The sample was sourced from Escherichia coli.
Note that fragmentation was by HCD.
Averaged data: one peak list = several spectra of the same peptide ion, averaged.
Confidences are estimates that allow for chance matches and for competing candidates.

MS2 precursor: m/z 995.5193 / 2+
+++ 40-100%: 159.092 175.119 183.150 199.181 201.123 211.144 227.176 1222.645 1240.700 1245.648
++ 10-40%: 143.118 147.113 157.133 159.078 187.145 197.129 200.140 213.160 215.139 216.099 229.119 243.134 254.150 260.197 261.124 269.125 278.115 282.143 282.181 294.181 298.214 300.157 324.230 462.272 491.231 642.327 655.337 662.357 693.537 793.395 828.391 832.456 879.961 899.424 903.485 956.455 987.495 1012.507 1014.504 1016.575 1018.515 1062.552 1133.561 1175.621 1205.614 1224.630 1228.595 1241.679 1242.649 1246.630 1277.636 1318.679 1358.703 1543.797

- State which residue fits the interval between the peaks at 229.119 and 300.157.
  The step is 71.038; alanine (A) has residue mass 71.037 and matches it.

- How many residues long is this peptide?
  Peptide length = 19 residues.

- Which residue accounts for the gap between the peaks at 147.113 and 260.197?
  A residue mass of 113.084, that of leucine or isoleucine (L/I), matches the observed gap of 113.084.

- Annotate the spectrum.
  - 147.113: y1
- 260.197: y2
- 462.272: y4
- 662.357: y6
- 832.456: y8
- 903.485: y9
- 1016.575: y10
- 1245.648: y12
- 1358.703: y13
- 1543.797: y15
- 229.119: b2
- 300.157: b3
- 1228.595: y12-NH3
- 282.143: b3-H2O
- 956.455: b9-H2O
- 201.123: a2

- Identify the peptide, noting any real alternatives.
  1) EVAFANLNDIAGLAEAMLK, 0.99